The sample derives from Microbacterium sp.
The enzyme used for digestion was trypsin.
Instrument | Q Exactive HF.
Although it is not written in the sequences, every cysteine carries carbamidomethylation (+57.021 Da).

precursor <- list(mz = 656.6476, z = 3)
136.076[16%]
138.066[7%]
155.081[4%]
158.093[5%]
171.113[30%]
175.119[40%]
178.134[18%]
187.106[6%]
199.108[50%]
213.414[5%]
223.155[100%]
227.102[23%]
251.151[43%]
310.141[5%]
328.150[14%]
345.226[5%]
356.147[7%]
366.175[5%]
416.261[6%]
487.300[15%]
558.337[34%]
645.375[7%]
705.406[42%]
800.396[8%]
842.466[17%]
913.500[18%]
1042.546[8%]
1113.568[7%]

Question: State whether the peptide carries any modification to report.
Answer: Affirmative: oxidation on M5.

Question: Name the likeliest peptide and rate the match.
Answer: HIDVM[Oxidation]DQAEAHFAAAGIR 0.90

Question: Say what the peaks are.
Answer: 223.155 -> a2 | 251.151 -> b2 | 705.406 -> y7 | 175.119 -> y1 | 558.337 -> y6 | 171.113 -> internal-GI | 913.500 -> y9 | 842.466 -> y8 | 487.300 -> y5 | 1042.546 -> y10 | 416.261 -> y4 | 366.175 -> b3 | 158.093 -> y1-NH3 | 345.226 -> y3

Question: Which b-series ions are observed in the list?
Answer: b2 and b3.

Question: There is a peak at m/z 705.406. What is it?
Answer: What appears at m/z 705.406 is y7, namely the last 7 residues (FAAAGIR), charge 1+.